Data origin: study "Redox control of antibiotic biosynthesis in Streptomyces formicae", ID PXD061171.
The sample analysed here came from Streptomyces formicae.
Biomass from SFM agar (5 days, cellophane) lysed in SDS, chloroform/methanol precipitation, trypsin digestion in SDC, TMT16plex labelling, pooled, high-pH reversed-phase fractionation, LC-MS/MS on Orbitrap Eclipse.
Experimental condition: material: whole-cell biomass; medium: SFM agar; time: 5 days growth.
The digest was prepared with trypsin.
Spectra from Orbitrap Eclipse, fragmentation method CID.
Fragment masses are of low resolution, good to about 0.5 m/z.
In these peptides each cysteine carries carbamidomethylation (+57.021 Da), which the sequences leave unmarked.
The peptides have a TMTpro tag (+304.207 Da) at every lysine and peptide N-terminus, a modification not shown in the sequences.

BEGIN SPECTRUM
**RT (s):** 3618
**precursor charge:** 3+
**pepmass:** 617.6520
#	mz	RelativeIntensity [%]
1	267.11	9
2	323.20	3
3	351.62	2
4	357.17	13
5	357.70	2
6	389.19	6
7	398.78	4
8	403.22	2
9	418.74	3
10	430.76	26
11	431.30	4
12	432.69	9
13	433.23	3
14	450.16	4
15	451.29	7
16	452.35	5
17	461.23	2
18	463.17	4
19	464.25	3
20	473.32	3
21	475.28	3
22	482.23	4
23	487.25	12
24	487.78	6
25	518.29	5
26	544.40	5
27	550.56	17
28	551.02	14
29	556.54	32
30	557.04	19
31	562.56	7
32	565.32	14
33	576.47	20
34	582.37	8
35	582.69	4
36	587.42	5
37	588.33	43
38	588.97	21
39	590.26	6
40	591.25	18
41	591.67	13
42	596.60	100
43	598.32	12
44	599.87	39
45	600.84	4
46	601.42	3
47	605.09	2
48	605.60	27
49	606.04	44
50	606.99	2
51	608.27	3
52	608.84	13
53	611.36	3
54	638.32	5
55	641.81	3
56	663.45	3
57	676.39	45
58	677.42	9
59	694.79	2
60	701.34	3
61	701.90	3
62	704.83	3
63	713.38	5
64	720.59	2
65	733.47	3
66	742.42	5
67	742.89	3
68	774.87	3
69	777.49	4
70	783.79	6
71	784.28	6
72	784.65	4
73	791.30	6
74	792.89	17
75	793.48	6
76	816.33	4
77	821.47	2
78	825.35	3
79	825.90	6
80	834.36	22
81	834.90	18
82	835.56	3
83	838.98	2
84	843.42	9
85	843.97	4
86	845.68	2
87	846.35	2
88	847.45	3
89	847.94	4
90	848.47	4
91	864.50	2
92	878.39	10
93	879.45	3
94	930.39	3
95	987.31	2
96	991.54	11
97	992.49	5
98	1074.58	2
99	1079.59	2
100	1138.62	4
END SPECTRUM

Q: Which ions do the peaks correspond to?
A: 357.17 = b_4^2+ | 430.76 = b_5^2+ or y_7-18^2+ | 576.47 = b_3 | 588.33 = b_8^2+ | 676.39 = y_5 | 677.42 = y_5 13C | 713.38 = b_4 | 878.39 = y_7 | 879.45 = y_7 13C | 991.54 = y_8 | 992.49 = y_8 13C | 1138.62 = y_9

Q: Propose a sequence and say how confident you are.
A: SALHM(ox)LSDPEFQR
Estimated probability: 99%